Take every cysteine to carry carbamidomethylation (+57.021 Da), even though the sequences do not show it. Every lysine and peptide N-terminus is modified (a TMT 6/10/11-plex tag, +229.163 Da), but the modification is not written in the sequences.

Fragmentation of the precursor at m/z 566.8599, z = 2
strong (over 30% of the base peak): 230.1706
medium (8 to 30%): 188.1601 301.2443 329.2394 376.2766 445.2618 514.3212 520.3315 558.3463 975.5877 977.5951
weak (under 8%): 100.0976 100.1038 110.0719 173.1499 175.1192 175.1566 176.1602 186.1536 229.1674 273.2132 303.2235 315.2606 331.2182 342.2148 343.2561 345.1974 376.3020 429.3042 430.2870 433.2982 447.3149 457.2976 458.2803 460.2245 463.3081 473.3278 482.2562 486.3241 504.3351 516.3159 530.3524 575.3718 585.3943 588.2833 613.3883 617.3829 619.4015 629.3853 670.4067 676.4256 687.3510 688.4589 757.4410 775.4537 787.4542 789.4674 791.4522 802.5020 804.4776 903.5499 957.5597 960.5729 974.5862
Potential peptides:
1. VQGVGSK (99%)
Mods: only the fixed ones | Molecular formula: C44[13C]8H91N11[15N]2O14 | Bonds covered: 6 of 6 | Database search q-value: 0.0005 | From protein: ADP-ribosylation factor GTPase-activating protein 1 (Arfgap1, Q9EPJ9) | Protein's organism: Mus musculus | Observed mass: 1131.705 Da | Residues whose order the peaks leave open: none
Assigned peaks:
* 230.1706 = whole tag
* 301.2443 = a1
* 329.2394 = b1
* 376.2766 = y1
* 429.3042 = a2
* 457.2976 = b2
* 463.3081 = y2
* 486.3241 = a3
* 514.3212 = b3
* 520.3315 = y3
* 558.3463 = precursor-NH3^2
* 585.3943 = a4
* 613.3883 = b4
* 619.4015 = y4
* 670.4067 = b5
* 676.4256 = y5
* 757.4410 = b6
* 787.4542 = y6-NH3
* 804.4776 = y6

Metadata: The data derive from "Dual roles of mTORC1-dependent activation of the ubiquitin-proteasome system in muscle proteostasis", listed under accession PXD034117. Biological source: Mus musculus. Sample details: material: skeletal muscle. The proteins were cleaved with trypsin. Instrument: Q Exactive HF.